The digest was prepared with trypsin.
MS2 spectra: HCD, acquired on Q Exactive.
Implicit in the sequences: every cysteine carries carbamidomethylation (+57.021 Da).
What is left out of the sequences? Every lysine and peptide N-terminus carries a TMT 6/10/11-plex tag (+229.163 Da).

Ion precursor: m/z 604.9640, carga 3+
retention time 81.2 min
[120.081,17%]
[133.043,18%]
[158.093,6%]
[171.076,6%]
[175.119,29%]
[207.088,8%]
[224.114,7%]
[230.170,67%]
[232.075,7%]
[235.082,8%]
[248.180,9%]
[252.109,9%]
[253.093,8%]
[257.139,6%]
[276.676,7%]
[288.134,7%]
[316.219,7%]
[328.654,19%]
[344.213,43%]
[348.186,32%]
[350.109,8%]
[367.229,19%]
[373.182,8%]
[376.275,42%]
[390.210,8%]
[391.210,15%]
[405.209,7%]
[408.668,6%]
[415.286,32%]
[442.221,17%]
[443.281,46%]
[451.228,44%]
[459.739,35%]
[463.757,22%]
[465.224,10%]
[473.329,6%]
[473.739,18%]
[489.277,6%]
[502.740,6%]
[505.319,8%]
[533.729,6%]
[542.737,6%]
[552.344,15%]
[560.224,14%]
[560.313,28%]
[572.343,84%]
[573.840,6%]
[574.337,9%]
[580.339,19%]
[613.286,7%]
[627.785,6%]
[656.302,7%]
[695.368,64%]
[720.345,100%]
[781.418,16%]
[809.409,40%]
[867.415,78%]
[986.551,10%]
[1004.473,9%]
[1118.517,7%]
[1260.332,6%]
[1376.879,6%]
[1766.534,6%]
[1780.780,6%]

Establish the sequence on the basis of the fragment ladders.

Taking the precursor at m/z 604.9640 with its charge of 3+, we get a neutral mass of 1811.870 Da.

y series (read from the C-terminus; start 19.018, water plus a proton):
y1 175.119: +156.101 = R
y3 390.210: +215.091 = possibly N + T, or Q + S (order not shown)
y4 489.277: +99.067 = V
y5 560.313: +71.036 = A
y6 720.345: +160.032 = C(+57.02)
y7 867.415: +147.070 = F
y8 1004.473: +137.058 = H
y9 1118.517: +114.044 = N
The last y ion falls 694.36 short of MH+, which corresponds to a gap, not read here

b series, N-terminal residue first, counted from a proton (1.007):
b1 344.213: +343.206 = N with the terminal +229.16
b2 443.281: +99.068 = V
b3 580.339: +137.058 = H
b4 695.368: +115.029 = D
b5 809.409: +114.041 = N

These steps get as far as NVHDNHFCAV[215.091]R, leaving the gaps open.

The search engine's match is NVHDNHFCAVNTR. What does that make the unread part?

Gap 215.091 -> NT (215.091)
Calculated mass 1811.869 Da; observed 1811.870 Da.

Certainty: 0.99
Explained peaks: 120.081: imm(F), 133.043: imm(C(cam)), 158.093: y_1-NH3, 175.119: y_1, 224.114: internal NH-CO, 230.170: intact tag, 232.075: internal CA, 252.109: internal NH, 253.093: internal HD, 316.219: a_1, 344.213: b_1, 348.186: b_4^2, 373.182: y_3-NH3, 390.210: y_3, 405.209: b_5^2, 415.286: a_2, 443.281: b_2, 465.224: b_6-NH3^2, 473.739: b_6^2, 489.277: y_4, 502.740: y_8^2, 552.344: a_3, 560.313: y_5, 580.339: b_3, 695.368: b_4, 720.345: y_6, 781.418: a_5, 809.409: b_5, 867.415: y_7, 1004.473: y_8, 1118.517: y_9